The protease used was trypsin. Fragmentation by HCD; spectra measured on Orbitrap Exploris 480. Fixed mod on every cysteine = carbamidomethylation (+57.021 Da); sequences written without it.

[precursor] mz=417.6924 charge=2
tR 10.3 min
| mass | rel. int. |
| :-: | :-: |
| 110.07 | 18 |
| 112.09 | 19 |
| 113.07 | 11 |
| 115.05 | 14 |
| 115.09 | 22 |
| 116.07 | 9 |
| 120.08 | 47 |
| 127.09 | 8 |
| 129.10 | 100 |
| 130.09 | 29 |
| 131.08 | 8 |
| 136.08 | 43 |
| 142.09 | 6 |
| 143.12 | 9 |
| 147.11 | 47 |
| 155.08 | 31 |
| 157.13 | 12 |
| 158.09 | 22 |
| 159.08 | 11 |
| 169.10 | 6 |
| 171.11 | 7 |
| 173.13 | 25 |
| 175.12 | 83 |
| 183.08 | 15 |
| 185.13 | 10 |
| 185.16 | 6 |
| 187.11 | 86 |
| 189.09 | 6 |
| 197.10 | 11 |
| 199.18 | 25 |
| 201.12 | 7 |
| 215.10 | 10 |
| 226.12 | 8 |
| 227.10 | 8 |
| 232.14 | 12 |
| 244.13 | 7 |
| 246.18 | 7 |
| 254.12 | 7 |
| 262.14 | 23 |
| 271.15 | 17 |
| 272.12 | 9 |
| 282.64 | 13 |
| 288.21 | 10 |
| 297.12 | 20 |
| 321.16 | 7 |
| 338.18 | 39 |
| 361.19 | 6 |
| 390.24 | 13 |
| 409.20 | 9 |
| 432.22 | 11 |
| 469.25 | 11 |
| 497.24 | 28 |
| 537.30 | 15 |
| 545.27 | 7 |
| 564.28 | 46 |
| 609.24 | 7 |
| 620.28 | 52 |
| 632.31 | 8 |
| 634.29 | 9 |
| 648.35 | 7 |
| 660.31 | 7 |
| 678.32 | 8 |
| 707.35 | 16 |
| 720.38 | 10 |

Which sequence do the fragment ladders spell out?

The neutral mass calculated from the precursor m/z 417.6924 and charge 2+ is 833.370 Da.

Series: y; read from: C-terminus; start: water plus a proton (19.018):
y1 175.12: +156.10 = R
y2 232.14: +57.02 = G
y3 361.19: +129.05 = E
y4 432.22: +71.03 = A
y6 620.28: +188.06 = a mass that would fit G + M, or S + T
Taking the last y ion from MH+ leaves 214.10 = a mass that would fit D + V

Series: b; read from: N-terminus; start: a proton (1.007):
b2 215.10: +214.09 = a mass that would fit D + V
b3 272.12: +57.02 = G

The complement of y 432.22 lies 131.04 from b 272.12: M

The steps fix [214.09 Da]GMAEGR, where a mass stands for residues that they leave open.

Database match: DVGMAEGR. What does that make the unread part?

214.09: DV, 214.095 by calculation
Its calculated mass is 833.370 Da, and the precursor gives 833.370.

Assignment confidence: confident
What each peak is:
mz,ion
187.11,a2
175.12,y1
620.28,y6
158.09,y1-NH3
112.09,imm(R-NH3)
232.14,y2
432.22,y4
215.10,b2
272.12,b3
244.13,a3
361.19,y3